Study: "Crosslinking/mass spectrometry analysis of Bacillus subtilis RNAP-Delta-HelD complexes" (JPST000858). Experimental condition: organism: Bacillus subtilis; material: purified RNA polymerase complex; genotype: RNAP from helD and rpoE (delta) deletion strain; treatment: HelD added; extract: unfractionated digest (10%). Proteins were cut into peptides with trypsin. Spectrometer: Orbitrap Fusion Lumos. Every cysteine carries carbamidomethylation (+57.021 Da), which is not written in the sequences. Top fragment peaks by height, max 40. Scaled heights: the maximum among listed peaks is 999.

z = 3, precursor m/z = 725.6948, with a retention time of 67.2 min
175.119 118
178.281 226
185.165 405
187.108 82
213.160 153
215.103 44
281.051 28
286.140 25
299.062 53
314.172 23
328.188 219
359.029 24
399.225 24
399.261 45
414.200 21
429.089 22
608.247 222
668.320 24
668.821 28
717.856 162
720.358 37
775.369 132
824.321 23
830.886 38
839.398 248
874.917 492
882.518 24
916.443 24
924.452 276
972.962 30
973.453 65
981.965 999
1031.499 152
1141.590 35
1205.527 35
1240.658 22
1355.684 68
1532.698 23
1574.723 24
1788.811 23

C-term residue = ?
Arginine (R).

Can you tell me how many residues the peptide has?
Length: 19 residues.

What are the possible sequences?
LVDVAQDVIIRETDCGTDR
Certainty: very strong, 99%

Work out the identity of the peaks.
175.119 -> y1 +R; 608.247 -> y5; 824.321 -> y7 +TD; 668.320 -> y11 2+; 717.856 -> y12 2+ +V; 775.369 -> y13 2+ +D; 839.398 -> y14 2+ +Q; 874.917 -> y15 2+ +A; 924.452 -> y16 2+ +V; 981.965 -> y17 2+ +D; 1031.499 -> y18 2+ +V; 213.160 -> b2 +LV; 328.188 -> b3 +D; 1205.527 -> y10-NH3; 1532.698 -> y13-NH3; 830.886 -> y14-NH3 2+; 972.962 -> y17-H2O 2+; 973.453 -> y17-NH3 2+; 185.165 -> a2; 187.108 -> int VD-CO; 215.103 -> int VD; 286.140 -> int DVA; 314.172 -> int VDV; 414.200 -> int DVAQ; 668.821 -> y11 2+ isotope

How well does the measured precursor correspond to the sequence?
Against the calculated m/z of 725.6952, the error is -0.5 ppm.

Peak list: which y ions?
y1, y5, y7, y11, y12, y13, y14, y15, y16, y17 and y18.

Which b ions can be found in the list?
b2 and b3.

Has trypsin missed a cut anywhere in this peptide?
The enzyme failed to cut after R11, giving a count of 1.